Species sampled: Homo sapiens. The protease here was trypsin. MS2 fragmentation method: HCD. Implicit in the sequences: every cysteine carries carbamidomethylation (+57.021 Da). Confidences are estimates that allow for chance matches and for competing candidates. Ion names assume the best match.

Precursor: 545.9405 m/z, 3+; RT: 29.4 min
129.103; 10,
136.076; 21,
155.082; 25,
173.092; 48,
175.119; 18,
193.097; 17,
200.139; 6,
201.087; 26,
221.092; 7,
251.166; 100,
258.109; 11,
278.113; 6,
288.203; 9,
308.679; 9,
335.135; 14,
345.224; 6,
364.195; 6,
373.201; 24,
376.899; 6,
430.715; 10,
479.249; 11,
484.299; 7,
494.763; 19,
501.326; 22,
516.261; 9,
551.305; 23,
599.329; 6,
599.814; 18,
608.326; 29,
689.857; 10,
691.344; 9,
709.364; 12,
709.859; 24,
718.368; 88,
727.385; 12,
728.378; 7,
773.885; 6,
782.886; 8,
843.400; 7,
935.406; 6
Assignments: [(136.08, "Y immonium"), (173.09, "a2"), (175.12, "y1"), (193.10, "int(GY-CO)"), (201.09, "b2"), (221.09, "int(GY)"), (251.17, "y4++"), (258.11, "b3"), (278.11, "int(YN)"), (288.20, "y2"), (308.68, "y5++"), (335.14, "int(GYN)"), (364.20, "y6-H2O++"), (373.20, "y6++"), (430.72, "y7++"), (479.25, "y12+++"), (484.30, "y4-NH3"), (494.76, "y8++"), (501.33, "y4"), (551.31, "y9++"), (599.33, "y5-NH3"), (599.81, "y10-NH3++"), (608.33, "y10++"), (689.86, "y11++"), (709.36, "y12-H2O++"), (709.86, "y12-NH3++"), (718.37, "y12++"), (727.39, "y6-H2O"), (773.89, "y13-H2O++"), (782.89, "y13++"), (843.40, "y7-NH3")]
Match: AEGYNLKDEDGRLR - 0.99
Calculated monoisotopic mass: 1634.8012 Da; Matched intensity: 88%; Cleavages seen: 12 of 13; Protein: Serine/threonine-protein phosphatase 2A 55 kDa regulatory subunit B delta isoform (PPP2R2D, Q66LE6); Observed mass: 1634.800 Da; Order not fixed by the main ion series: G11-R12